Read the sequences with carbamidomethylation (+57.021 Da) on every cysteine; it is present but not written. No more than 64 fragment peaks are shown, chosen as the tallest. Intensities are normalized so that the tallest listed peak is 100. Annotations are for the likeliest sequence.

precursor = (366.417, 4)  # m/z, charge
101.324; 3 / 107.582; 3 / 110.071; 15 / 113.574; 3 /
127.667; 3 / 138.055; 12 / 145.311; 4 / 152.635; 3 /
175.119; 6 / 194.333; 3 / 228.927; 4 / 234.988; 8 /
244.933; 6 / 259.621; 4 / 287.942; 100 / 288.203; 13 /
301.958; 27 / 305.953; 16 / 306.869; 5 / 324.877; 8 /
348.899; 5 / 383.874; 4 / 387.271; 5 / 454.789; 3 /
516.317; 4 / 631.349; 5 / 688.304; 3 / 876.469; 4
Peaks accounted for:
175.119: y1 +R
288.203: y2 +L
387.271: y3 +V
516.317: y4 +E
110.071: Imm-H
First choice: AM[+15.9949]SDHHHDEVLR [90%]
Molecular formula: C59H91N21O21S; Theoretical neutral mass: 1461.6419 Da; Share of listed intensity explained: 16%; Bond coverage: 4 of 11

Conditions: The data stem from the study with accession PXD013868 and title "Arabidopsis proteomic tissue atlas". The sample is from Arabidopsis thaliana. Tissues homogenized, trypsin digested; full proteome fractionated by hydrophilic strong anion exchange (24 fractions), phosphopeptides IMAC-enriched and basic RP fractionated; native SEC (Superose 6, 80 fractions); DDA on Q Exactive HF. The sample: strain: Columbia-0; genotype: wild type. The digestion used trypsin. These are HCD spectra acquired on Q Exactive HF.